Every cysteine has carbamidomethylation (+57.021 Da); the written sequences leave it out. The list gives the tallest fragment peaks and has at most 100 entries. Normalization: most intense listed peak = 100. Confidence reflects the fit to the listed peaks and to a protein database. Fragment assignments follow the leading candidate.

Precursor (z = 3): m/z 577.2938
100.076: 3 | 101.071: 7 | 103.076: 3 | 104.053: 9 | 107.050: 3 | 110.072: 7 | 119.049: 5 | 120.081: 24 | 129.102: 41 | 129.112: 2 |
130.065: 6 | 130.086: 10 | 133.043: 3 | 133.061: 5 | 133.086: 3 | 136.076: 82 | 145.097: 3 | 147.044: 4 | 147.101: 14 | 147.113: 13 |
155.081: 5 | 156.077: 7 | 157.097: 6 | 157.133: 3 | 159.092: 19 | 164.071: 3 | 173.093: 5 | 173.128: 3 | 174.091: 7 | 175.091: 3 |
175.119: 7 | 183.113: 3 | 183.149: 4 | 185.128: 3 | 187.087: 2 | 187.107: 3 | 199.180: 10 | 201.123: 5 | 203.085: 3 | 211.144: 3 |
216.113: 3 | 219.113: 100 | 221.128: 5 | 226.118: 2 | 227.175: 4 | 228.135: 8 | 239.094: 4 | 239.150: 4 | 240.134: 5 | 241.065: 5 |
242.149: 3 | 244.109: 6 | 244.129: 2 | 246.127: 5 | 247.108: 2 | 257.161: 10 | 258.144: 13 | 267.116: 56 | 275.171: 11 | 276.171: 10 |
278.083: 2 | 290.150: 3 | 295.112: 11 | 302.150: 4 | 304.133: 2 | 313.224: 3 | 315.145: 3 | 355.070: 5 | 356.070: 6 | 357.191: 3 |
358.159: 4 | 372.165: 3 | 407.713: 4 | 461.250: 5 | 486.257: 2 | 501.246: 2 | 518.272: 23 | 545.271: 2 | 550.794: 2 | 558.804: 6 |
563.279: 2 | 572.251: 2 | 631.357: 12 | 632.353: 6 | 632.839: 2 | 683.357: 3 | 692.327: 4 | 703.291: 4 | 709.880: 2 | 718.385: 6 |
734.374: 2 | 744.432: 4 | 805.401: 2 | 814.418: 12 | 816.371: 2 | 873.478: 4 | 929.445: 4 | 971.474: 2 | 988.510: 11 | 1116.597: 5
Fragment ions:
Imm-Q: 101.071
Imm-M: 104.053
Imm-F: 120.081
y1-H2O+: 129.102
y1-NH3+: 130.086
Imm-Y: 136.076
internal AT-CO: 145.097
y1+: 147.113
internal AT-H2O: 155.081
Imm-W: 159.092
internal AT: 173.093
internal MA-CO: 175.091
internal IL-CO: 199.180
internal MA: 203.085
internal GW-CO: 216.113
internal IL: 227.175
internal GW: 244.109
internal KD: 244.129
y2-H2O+: 257.161
y2-NH3+: 258.144
a2+: 267.116
y2+: 275.171
internal FK: 276.171
b2+: 295.112
internal MAT: 304.133
internal WQ: 315.145
internal LGW: 357.191
internal DEI: 358.159
internal GWQ: 372.165
y3+: 461.250
internal KDEI: 486.257
y4-NH3+: 501.246
y4+: 518.272
y9++: 558.804
y5+: 631.357
y12++: 718.385
y6+: 744.432
y7+: 873.478
y8-NH3+: 971.474
y8+: 988.510
y9+: 1116.597
Potential peptides:
#1 YMATFKDEILGWQK [secure, 99%]
Modified residues: none; Calculated monoisotopic mass: 1728.8545 Da; Mass error: +2.9 ppm; Intensity explained: 57%; Measured neutral mass: 1728.860 Da

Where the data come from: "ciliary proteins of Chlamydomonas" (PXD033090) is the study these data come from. Sample source (organism): Chlamydomonas reinhardtii. Cilia isolated by pH shock deciliation and sucrose gradient; RIPA lysis, acetone precipitation, reduction/alkylation, trypsin digestion in SDC; nano-LC C18 (EASY-nLC1200) on Q Exactive HF-X, DDA top 20 HCD; label-free quantification. Sample details: strain: 21gr (CC-1690, mt+); genotype: wild type; material: cilia. Enzyme: trypsin. The fragmentation method was HCD.